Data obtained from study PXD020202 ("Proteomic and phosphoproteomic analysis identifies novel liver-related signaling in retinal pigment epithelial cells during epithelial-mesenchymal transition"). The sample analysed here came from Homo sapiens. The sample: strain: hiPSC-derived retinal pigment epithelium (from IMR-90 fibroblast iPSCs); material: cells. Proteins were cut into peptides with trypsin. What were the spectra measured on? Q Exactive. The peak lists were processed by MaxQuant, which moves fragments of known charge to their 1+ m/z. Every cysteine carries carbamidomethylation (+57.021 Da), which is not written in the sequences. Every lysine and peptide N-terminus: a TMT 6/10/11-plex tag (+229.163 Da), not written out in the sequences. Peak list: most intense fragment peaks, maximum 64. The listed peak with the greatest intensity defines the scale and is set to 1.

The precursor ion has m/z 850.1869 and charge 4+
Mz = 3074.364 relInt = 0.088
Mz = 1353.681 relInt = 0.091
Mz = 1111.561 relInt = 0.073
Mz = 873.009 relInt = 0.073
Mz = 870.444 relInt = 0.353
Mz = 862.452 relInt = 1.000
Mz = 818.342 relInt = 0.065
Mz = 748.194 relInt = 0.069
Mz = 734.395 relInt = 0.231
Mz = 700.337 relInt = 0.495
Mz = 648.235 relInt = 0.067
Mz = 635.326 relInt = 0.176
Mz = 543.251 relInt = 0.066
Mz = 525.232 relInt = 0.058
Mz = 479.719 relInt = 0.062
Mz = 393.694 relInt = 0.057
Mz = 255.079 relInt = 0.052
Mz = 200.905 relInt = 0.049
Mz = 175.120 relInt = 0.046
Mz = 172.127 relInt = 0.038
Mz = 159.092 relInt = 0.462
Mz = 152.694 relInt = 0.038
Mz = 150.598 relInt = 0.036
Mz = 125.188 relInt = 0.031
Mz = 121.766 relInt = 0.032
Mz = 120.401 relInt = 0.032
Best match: EEFVQWVELLPDTQTPSWLGLPNNAER
Reliability: highly likely, 90%
PTMs: only the fixed ones | Elemental formula: C152[13C]4H234N37[15N]O47 | Calculated mass: 3396.7193 Da | Source protein: Cytoplasmic dynein 1 heavy chain 1 (DYNC1H1, Q14204) | Residues: 4303-4329 | Organism: Homo sapiens | Residues whose order the peaks leave open: E1-F3, W6-T15, P16-L19, G20-L21, P22-E26
Annotation: 159.092 [Imm-W] | 175.120 [y1] | 635.326 [b3] | 700.337 [y6] | 734.395 [b4] | 862.452 [b5] | 870.444 [y8] | 1353.681 [y12]